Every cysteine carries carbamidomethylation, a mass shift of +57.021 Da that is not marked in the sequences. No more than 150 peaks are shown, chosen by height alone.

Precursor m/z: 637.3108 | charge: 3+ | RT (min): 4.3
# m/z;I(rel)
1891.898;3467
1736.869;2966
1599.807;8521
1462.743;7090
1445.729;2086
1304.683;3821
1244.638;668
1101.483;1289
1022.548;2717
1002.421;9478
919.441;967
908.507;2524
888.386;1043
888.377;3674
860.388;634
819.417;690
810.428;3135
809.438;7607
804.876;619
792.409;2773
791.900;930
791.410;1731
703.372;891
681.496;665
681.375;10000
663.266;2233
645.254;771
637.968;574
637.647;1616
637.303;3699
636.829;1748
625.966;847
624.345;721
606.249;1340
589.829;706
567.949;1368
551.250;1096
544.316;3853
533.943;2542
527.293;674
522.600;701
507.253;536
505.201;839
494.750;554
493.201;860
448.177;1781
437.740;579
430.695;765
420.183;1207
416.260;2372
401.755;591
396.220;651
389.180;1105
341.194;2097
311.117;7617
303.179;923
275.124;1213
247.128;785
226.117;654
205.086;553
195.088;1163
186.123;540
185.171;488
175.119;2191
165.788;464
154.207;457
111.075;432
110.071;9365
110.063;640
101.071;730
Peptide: (+42.01)-MHHGTGPQNVQHQLQR
Estimated confidence: 0.99
Could also be: -
Mods: acetylation on the N-terminus; Molecular formula: C79H124N30O24S; Theoretical neutral mass: 1908.9125 Da; Backbone bonds with an ion: 14 of 15; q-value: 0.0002; Neutral mass: 1908.911 Da
Identified fragments: 101.071 -> immonium Q, 110.071 -> immonium H, 111.075 -> immonium H isotope, 175.119 -> y1, 195.088 -> internal-HG, 226.117 -> internal-PQ, 247.128 -> internal-HH-CO, 275.124 -> internal-HH, 303.179 -> y2, 311.117 -> b2, 341.194 -> y5++, 416.260 -> y3, 420.183 -> a3, 448.177 -> b3, 493.201 -> b9-NH3++, 505.201 -> b4, 527.293 -> y4-NH3, 533.943 -> y14+++, 544.316 -> y4, 551.250 -> b10++, 606.249 -> b5, 645.254 -> b6-H2O, 663.266 -> b6, 681.375 -> y5, 703.372 -> y12++, 791.410 -> y14-H2O++, 791.900 -> y14-NH3++, 792.409 -> y6-NH3, 809.438 -> y6, 860.388 -> a8, 888.377 -> b8, 908.507 -> y7, 1002.421 -> b9, 1022.548 -> y8, 1101.483 -> b10, 1304.683 -> y11, 1445.729 -> y13-NH3, 1462.743 -> y13, 1599.807 -> y14, 1736.869 -> y15

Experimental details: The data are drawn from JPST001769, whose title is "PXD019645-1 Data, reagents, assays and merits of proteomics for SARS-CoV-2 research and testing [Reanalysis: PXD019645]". Digestion: trypsin. The experiment used Orbitrap Fusion Lumos as its mass spectrometer.